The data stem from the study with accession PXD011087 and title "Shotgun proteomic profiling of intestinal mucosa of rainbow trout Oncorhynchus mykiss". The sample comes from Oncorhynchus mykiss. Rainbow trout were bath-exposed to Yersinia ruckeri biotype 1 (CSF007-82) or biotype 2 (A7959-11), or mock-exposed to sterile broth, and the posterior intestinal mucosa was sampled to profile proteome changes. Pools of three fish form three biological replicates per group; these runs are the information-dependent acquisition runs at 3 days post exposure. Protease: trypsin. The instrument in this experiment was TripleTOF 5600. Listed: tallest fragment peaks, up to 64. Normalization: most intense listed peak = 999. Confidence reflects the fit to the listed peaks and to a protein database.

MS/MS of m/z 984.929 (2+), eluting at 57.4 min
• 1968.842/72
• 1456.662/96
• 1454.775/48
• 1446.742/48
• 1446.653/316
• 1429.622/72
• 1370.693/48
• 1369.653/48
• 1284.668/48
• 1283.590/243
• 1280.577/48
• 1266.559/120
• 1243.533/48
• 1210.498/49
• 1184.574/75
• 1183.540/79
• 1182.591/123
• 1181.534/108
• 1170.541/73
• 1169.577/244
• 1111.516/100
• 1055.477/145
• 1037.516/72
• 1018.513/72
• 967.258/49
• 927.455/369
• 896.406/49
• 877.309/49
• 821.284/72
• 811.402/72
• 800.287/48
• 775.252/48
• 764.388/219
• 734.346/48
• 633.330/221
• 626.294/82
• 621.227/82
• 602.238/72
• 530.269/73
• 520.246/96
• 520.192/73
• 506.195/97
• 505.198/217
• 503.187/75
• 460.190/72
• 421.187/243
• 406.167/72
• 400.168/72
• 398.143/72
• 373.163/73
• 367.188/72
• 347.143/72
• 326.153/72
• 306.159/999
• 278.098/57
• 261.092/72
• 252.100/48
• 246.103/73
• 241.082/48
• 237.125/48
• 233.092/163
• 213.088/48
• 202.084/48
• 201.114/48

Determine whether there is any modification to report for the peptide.
None to report.

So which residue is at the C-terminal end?
It is arginine (R).

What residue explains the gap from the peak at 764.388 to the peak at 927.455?
The peaks are 163.067 apart, matching tyrosine (Y) with residue mass 163.063.

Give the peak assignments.
202.084 internal-NS
261.092 b2-NH3
306.159 y2
421.187 y3
505.198 b5-H2O
506.195 b5-NH3
520.246 y4
633.330 y5
764.388 y6
927.455 y7
1266.559 y10-NH3
1283.590 y10
1429.622 y11-NH3
1446.653 y11

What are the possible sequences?
YNSGTYNNQYMIVDMR
Reliability: 0.99